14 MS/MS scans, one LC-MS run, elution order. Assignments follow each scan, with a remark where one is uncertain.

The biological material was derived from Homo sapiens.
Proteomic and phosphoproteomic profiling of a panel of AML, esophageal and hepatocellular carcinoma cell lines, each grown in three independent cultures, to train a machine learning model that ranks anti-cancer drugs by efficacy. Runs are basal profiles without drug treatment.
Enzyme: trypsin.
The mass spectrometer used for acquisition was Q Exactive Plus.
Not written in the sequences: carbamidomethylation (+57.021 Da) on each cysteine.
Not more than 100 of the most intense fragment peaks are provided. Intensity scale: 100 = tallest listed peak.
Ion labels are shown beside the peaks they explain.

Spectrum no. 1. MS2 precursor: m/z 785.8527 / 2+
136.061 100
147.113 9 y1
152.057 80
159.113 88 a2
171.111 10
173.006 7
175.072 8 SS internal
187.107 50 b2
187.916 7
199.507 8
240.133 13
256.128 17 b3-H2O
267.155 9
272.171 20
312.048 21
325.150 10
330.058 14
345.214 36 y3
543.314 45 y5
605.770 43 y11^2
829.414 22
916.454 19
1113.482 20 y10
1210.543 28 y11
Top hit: SVSSPTSSNT[Phospho]PTPTK
Match probability: 0.30
Next best: SVSSPTSS[Phospho]NTPTPTK (prob. 0.25); SVSSPTS[Phospho]SNTPTPTK (prob. 0.20); SVSSPT[Phospho]SSNTPTPTK (prob. 0.10)

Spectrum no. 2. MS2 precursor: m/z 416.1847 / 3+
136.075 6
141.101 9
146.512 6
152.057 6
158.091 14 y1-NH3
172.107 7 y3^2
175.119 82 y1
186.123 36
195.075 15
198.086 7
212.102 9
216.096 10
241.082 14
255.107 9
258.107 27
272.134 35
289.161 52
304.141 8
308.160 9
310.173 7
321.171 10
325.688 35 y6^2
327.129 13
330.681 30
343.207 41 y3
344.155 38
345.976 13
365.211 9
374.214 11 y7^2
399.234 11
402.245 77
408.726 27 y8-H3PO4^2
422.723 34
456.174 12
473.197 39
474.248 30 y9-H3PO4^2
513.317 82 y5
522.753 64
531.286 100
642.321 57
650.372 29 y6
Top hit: SNMS[Phospho]PHGLPAR
Match probability: 0.99

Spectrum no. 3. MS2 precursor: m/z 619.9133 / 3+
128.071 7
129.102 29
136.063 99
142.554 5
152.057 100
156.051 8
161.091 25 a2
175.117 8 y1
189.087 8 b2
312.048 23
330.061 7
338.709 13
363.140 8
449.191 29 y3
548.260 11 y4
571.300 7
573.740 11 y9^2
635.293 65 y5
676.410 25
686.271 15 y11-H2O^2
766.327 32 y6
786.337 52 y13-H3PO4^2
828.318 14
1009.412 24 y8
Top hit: TSS[Phospho]LENHDQMSVNCR
Match probability: 0.98

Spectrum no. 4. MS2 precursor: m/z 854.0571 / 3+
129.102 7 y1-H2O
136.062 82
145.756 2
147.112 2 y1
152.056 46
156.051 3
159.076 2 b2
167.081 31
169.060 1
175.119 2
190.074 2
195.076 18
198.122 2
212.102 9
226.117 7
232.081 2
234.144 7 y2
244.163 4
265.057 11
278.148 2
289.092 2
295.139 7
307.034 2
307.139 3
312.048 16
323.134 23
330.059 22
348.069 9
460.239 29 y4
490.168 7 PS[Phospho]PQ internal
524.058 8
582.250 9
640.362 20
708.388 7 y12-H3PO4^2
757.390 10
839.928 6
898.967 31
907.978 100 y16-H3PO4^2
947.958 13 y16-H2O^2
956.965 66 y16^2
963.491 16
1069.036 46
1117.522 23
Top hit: ASPS[Phospho]PQPSSQPLQIHRQT[Phospho]PESK
Match probability: 0.70
Next best: AS[Phospho]PSPQPSSQPLQIHRQT[Phospho]PESK (prob. 0.15)

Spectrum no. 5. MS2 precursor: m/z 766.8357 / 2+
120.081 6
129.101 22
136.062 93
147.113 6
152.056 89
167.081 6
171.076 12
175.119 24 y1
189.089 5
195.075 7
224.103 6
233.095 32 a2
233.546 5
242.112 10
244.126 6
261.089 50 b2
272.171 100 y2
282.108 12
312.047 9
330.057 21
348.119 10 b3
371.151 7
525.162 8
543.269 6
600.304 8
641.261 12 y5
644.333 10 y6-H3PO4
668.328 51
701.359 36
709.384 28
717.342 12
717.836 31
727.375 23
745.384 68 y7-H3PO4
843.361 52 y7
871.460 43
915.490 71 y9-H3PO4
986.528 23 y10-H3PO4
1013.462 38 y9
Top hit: MESTAGITTTTS[Phospho]PR
Match probability: 0.90
Next best: MESTAGITTT[Phospho]TSPR (prob. 0.05)

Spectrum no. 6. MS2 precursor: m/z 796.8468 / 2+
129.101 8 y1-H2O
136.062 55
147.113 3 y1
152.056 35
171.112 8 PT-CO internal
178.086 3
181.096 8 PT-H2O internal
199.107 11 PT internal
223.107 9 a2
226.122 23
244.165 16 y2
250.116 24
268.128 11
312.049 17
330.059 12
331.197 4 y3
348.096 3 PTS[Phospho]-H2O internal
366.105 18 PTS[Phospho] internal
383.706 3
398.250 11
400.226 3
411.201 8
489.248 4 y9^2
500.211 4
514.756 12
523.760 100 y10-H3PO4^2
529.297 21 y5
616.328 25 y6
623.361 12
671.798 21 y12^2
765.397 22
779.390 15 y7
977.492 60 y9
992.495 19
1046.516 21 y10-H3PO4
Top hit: YSPTS[Phospho]PTYSPTSPK
Match probability: 0.98

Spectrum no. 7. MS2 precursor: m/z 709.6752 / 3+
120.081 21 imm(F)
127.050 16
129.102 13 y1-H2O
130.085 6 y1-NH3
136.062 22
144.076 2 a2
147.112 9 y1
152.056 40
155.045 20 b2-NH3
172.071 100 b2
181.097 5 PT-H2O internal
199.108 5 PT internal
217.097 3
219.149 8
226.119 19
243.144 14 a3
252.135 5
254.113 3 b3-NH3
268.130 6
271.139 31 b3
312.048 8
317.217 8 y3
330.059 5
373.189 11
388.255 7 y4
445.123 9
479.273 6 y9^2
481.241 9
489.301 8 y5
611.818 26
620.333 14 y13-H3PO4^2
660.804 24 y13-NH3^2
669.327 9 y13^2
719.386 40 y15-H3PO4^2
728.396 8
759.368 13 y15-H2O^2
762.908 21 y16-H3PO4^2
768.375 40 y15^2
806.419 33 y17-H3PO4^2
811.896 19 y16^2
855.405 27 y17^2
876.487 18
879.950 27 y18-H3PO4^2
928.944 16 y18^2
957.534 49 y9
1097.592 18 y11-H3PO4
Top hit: GNVFSSPTAAGT[Phospho]PNKETAGLK
Match probability: 0.98

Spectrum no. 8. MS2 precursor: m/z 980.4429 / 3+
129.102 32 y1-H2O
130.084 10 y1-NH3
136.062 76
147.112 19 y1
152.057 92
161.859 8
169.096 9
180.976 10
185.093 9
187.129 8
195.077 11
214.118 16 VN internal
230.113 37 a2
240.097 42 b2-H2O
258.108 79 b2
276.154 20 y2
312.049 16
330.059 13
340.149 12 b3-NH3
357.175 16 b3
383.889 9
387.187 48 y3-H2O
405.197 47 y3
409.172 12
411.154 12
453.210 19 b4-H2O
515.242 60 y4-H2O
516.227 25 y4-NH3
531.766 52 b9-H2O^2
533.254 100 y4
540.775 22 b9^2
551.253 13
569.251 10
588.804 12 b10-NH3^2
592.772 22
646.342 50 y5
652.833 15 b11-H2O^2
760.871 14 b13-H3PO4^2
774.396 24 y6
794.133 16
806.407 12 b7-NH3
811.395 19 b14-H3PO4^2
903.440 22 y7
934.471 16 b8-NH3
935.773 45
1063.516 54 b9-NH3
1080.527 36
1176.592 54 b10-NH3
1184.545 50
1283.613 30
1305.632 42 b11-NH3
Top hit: QEVNPVRQEIES[Phospho]ETTSEEQIQEEK
Match probability: 0.80
Next best: QEVNPVRQEIESET[Phospho]TSEEQIQEEK (prob. 0.10); QEVNPVRQEIESETTS[Phospho]EEQIQEEK (prob. 0.05)

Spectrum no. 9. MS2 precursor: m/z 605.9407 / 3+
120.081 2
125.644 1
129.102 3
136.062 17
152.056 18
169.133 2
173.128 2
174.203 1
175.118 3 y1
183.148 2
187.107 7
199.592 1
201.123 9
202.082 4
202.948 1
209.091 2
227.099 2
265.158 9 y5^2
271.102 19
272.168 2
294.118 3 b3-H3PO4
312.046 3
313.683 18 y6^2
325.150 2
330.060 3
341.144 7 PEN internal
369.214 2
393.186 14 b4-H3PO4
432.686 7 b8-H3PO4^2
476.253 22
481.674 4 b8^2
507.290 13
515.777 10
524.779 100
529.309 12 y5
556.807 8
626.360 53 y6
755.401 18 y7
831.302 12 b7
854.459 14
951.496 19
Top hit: S[Phospho]HSVPENMVEPPLSGR
Match probability: 0.50
Next best: SHS[Phospho]VPENMVEPPLSGR (prob. 0.45)

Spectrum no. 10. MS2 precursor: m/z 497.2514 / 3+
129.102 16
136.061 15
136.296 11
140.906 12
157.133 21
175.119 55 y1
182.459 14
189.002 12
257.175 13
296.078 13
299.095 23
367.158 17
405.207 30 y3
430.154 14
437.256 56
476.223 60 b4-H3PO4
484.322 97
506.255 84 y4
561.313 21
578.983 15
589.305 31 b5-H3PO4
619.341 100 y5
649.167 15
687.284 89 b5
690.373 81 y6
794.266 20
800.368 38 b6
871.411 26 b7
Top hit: RSS[Phospho]YLLAITTER
Match probability: 0.55
Next best: RS[Phospho]SYLLAITTER (prob. 0.40)

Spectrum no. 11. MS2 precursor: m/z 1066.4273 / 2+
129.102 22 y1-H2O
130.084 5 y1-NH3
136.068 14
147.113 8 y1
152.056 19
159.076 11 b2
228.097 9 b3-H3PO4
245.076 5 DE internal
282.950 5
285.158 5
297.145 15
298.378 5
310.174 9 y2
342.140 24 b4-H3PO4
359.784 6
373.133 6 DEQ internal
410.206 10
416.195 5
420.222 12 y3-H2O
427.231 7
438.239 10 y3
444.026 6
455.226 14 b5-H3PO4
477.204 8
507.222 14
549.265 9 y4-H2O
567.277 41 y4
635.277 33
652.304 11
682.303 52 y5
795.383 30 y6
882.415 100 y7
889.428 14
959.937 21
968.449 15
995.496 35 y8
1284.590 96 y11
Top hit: TGS[Phospho]NIS[Phospho]GASSDISLDEQYK
Match probability: 0.90

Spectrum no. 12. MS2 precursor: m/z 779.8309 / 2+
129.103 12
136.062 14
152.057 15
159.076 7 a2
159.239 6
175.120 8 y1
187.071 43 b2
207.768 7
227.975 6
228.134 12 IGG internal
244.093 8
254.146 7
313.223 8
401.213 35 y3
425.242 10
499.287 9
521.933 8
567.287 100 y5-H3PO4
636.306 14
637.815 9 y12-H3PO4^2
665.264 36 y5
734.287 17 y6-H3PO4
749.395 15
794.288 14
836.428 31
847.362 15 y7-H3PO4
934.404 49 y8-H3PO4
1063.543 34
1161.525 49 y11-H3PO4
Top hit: GEIGGLSLS[Phospho]PS[Phospho]PER
Match probability: 0.98

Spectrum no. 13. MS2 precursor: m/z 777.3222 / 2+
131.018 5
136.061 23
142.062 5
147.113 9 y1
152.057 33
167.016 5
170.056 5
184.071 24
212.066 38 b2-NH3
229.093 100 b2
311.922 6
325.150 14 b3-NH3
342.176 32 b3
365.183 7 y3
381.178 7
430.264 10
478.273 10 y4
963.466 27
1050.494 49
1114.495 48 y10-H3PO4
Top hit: NNLSAS[Phospho]M[Oxidation]FDLSMK
Match probability: 0.70
Next best: NNLS[Phospho]ASM[Oxidation]FDLSMK (prob. 0.15); something unlisted (prob. 0.15)

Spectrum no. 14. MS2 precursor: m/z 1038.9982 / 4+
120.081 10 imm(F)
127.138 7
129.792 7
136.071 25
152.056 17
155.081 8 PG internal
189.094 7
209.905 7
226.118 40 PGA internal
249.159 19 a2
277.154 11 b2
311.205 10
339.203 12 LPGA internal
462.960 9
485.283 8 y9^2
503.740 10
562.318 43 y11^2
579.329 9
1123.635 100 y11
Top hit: YLPGAITS[Phospho]PDEHILTPDSSFSKS[Phospho]PESLPGPALEDIAIK
Match probability: 0.10
Next best: YLPGAITSPDEHILT[Phospho]PDSSFSKS[Phospho]PESLPGPALEDIAIK (prob. 0.05); YLPGAITS[Phospho]PDEHILT[Phospho]PDSSFSKSPESLPGPALEDIAIK (prob. 0.05); something unlisted (prob. 0.80)